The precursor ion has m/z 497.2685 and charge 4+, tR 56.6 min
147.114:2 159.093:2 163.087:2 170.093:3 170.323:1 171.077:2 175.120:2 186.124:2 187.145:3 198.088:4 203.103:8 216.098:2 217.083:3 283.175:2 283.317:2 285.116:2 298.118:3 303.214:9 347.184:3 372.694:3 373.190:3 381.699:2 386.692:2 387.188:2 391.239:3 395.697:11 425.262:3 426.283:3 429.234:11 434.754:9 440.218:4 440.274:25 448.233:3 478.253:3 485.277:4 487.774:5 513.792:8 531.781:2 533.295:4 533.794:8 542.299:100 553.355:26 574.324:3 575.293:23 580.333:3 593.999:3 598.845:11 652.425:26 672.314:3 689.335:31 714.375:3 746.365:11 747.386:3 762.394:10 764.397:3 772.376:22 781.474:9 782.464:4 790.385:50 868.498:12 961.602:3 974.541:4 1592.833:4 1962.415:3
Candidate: [+43.0058]-FRLDNTLGGTSEVIHRK [very strong]
PTMs: carbamylation on the N-terminus | Theoretical neutral mass: 1985.0443 Da | Precursor mass error: +0.3 ppm | Explained intensity: 80% | Bonds covered: 14 of 16 | From protein: Paired amphipathic helix protein Sin3a (SIN3A, Q96ST3) | Location: 651-667 | Organism: Homo sapiens | Residues whose order the peaks leave open: F1-R2, L3-D4
Peak labels:
- 147.11: y1
- 303.21: y2
- 440.27: y3
- 553.36: y4
- 652.43: y5
- 781.47: y6
- 391.24: y6++
- 868.50: y7
- 434.75: y7++
- 485.28: y8++
- 513.79: y9++
- 542.30: y10++
- 598.85: y11++
- 347.18: b2
- 575.29: b4
- 689.34: b5
- 790.39: b6
- 395.70: b6++
- 533.30: y10-H2O++
- 533.79: y10-NH3++
- 672.31: b5-NH3
- 772.38: b6-H2O
- 386.69: b6-H2O++
- 387.19: b6-NH3++
- 163.09: a1
- 762.39: a6
- 198.09: int(NT-H2O)
- 216.10: int(NT)
- 217.08: int(SE)
- 429.23: int(SEVI)

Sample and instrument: In terms of species, the sample is from Homo sapiens. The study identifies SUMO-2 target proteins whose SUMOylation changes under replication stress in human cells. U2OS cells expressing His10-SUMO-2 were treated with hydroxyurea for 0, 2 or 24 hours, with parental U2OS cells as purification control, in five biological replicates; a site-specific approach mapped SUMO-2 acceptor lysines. Recorded for this sample: strain: U2OS; extract: His10-SUMO-2 conjugate purification (denaturing). Proteolytic enzyme: trypsin. Fragment ions were generated by HCD.